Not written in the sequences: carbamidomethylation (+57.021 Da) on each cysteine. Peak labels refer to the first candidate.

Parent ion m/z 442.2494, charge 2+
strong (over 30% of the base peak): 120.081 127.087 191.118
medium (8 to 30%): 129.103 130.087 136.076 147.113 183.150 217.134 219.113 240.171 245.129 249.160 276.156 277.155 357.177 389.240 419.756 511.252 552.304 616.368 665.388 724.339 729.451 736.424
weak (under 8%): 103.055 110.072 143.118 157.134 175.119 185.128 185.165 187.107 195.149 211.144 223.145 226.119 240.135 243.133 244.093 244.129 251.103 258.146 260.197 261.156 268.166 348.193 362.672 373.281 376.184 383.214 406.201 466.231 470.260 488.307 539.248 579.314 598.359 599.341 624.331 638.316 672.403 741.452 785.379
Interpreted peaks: 120.08 is imm. F; 129.10 is y1-H2O; 130.09 is y1-NH3; 136.08 is imm. Y; 147.11 is y1; 157.13 is AL-CO internal; 185.13 is AL internal; 191.12 is a2; 219.11 is b2; 243.13 is LE internal; 249.16 is LY-CO internal; 258.15 is y2-H2O; 276.16 is y2; 277.16 is LY internal; 348.19 is ALY internal; 389.24 is y3; 406.20 is YLE internal; 552.30 is y4; 665.39 is y5; 736.42 is y6
Top candidate: FALYLEK, probability 0.98
PTMs: none
Monoisotopic mass: 882.4851 Da
Precursor mass error: -1.0 ppm
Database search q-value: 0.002
Measured neutral mass: 882.484 Da

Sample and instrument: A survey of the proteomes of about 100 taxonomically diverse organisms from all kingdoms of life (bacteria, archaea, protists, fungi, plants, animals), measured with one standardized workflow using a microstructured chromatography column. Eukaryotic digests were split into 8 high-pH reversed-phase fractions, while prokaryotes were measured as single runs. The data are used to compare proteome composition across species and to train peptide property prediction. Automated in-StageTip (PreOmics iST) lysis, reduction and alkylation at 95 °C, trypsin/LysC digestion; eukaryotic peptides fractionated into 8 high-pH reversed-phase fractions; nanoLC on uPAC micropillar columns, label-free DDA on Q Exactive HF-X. Recorded for this sample: organism: Gallus gallus; fraction: high-pH fraction 7. The proteins were cleaved with trypsin. The fragments were produced by HCD.